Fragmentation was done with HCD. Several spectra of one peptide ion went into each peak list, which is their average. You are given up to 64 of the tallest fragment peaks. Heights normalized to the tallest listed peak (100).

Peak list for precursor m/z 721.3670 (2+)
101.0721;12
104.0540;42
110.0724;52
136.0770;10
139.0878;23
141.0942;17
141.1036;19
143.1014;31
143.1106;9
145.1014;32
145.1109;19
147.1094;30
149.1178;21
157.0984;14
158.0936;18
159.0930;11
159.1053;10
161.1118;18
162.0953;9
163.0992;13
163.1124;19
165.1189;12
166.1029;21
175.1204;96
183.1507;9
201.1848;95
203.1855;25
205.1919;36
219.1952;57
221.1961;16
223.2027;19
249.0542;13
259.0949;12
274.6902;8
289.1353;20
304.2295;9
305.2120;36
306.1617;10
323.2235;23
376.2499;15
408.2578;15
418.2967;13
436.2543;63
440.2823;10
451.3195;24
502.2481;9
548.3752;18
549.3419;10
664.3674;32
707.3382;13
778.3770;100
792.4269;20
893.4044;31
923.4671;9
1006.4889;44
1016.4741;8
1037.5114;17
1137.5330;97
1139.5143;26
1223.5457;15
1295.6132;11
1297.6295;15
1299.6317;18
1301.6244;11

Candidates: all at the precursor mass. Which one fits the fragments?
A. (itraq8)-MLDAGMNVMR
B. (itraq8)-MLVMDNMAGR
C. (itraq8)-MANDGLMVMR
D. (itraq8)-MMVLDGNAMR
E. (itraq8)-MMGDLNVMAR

It's A: (itraq8)-MLDAGMNVMR. Matched b and y ions stand at 12 for A, 6 for B, 5 for C, 4 for D and 3 for E.

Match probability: 0.99
Marked peaks: 175.1204 [y1] | 306.1617 [y2] | 707.3382 [y6] | 778.3770 [y7] | 893.4044 [y8] | 1006.4889 [y9] | 436.2543 [b1] | 549.3419 [b2] | 664.3674 [b3] | 792.4269 [b5] | 923.4671 [b6] | 1037.5114 [b7] | 158.0936 [y1-NH3] | 289.1353 [y2-NH3] | 502.2481 [y4-NH3] | 408.2578 [a1] | 104.0540 [imm M] | 305.2120 [tag ion]